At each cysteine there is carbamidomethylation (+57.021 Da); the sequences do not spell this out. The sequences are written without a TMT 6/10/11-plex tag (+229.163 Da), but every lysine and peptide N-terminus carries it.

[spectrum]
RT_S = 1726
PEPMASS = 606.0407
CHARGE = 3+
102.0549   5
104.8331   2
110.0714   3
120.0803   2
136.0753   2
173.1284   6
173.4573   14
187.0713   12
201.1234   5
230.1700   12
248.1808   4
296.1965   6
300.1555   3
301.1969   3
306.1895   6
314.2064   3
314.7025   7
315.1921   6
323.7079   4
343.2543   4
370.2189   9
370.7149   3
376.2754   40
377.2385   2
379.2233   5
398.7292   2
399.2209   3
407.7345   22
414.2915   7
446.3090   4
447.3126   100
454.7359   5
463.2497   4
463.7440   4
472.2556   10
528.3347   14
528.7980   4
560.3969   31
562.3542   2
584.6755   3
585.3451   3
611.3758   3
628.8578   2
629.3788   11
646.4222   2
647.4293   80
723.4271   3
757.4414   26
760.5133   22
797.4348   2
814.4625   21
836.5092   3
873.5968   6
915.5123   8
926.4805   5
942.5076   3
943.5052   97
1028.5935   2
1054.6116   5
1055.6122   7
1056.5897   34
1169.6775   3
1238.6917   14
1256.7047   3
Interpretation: LANTQGELLSIAK (0.90)
Mods: only the fixed ones
Formula: C75[13C]8H144N18[15N]2O24
Calculated mass: 1815.0871 Da
Share of listed intensity explained: 79%
Bond coverage: 12 of 12
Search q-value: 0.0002
Protein: Uncharacterized protein C6orf163 (C6orf163, Q5TEZ5)
Location: 254-266
Measured neutral mass: 1815.100 Da
Assignments:
102.0549 imm. E
173.1284 internal-LS-CO
187.0713 internal-GE
201.1234 internal-LS
230.1700 tag ion
296.1965 internal-LLS-H2O
300.1555 internal-GEL
314.2064 internal-LLS
343.2543 b1
376.2754 y1
414.2915 b2
447.3126 y2
528.3347 b3
560.3969 y3
611.3758 b4-H2O
629.3788 b4
647.4293 y4
757.4414 b5
760.5133 y5
797.4348 b6-NH3
814.4625 b6
873.5968 y6
915.5123 a7
926.4805 b7-NH3
943.5052 b7
1028.5935 a8
1056.5897 b8
1169.6775 b9
1238.6917 b10-H2O
1256.7047 b10

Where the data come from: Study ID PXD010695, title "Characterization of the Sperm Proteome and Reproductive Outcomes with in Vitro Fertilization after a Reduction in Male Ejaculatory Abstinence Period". Material from Homo sapiens was analysed. Sample details: material: sperm from semen; clinical group: normal. Protein cleavage by trypsin. Fragmentation: HCD; instrument: Orbitrap Fusion.